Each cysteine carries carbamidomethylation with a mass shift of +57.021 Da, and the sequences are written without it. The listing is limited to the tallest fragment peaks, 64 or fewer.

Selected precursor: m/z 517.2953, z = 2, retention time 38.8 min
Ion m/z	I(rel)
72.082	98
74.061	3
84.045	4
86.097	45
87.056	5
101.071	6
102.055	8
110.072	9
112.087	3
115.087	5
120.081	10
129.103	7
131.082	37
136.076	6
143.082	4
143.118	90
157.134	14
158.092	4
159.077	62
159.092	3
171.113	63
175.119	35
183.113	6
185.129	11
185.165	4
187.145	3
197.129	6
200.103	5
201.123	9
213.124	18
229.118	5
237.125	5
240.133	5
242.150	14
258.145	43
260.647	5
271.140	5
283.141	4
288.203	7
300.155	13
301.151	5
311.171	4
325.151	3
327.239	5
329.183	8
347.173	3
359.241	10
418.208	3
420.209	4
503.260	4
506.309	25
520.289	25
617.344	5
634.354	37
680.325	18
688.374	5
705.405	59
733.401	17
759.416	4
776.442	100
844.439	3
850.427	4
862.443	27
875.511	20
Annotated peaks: 175.119 y1, 288.203 y2, 359.241 y3, 506.309 y4, 705.405 y6, 776.442 y7, 875.511 y8, 159.077 b2, 258.145 b3, 329.183 b4, 158.092 y1-NH3, 617.344 y5-NH3, 688.374 y6-NH3, 759.416 y7-NH3, 240.133 b3-H2O, 311.171 b4-H2O, 131.082 a2, 115.087 int(AA-CO), 143.082 int(AA), 157.134 int(AL-CO), 185.129 int(AL), 200.103 int(AQ), 242.150 int(AVA), 271.140 int(AAQ), 347.173 int(AQF), 418.208 int(AAQF), 72.082 immonium V, 84.045 immonium Q-NH3, 86.097 immonium L/I, 101.071 immonium Q, 112.087 immonium R-NH3, 120.081 immonium F
Sequence: SAVAAQFALR [firm]
PTMs: none
Chemical formula: C46H76N14O13
Calculated mass: 1032.5716 Da
Bonds covered: 7 of 9
From protein: ATP/GTP-binding protein (FRAAL2322, Q0RNB8)
Position in protein: 576-585
Species: Frankia alni
Neutral mass: 1032.576 Da
Further peaks fit a co-eluting peptide: AVEVNPFTR (2+, m/z 516.78): 171.113 b2, 300.155 b3, 520.289 y4, 733.401 y6, 862.443 y7

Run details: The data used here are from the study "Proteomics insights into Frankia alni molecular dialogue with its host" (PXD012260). Organism(s): Frankia alni ACN14a. Sample details: strain: ACN14a. Proteins were subjected to digestion with trypsin. Acquisition instrument: Q Exactive.